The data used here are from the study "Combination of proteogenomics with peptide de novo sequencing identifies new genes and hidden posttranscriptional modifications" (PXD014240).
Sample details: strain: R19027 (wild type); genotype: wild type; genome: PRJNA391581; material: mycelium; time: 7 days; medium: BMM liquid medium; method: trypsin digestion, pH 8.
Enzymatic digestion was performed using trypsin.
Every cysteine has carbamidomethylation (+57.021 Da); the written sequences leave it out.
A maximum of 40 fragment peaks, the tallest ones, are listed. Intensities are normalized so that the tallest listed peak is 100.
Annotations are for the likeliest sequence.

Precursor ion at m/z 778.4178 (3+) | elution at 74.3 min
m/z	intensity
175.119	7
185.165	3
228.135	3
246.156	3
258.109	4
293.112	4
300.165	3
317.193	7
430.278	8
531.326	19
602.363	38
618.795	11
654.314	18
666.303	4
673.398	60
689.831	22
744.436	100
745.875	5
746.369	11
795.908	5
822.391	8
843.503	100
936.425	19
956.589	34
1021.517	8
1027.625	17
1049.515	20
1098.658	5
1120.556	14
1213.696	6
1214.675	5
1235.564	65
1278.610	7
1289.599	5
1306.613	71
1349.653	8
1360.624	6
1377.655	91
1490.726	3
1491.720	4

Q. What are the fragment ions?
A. 175.119 is y1 +R; 246.156 is y2 +A; 317.193 is y3 +A; 430.278 is y4 +L; 531.326 is y5 +T; 602.363 is y6 +A; 673.398 is y7 +A; 744.436 is y8 +A; 843.503 is y9 +V; 956.589 is y10 +I; 1027.625 is y11 +A; 1098.658 is y12 +A; 1213.696 is y13 +D; 293.112 is b2 +YE; 666.303 is b5 +VHH; 822.391 is b7 +GV; 936.425 is b8 +N; 1049.515 is b9 +I; 1120.556 is b10 +A; 1306.613 is b12 +DA; 1377.655 is b13 +A; 1490.726 is b14 +I; 745.875 is b14++; 300.165 is y3-NH3; 1289.599 is b12-NH3; 1360.624 is b13-NH3; 1021.517 is a9; 1349.653 is a13; 228.135 is internal-NI; 258.109 is internal-ADA; 1491.720 is b14 M+1

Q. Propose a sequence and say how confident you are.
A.
1) YEVHHGVNIADAAIVAAATLAAR | 0.99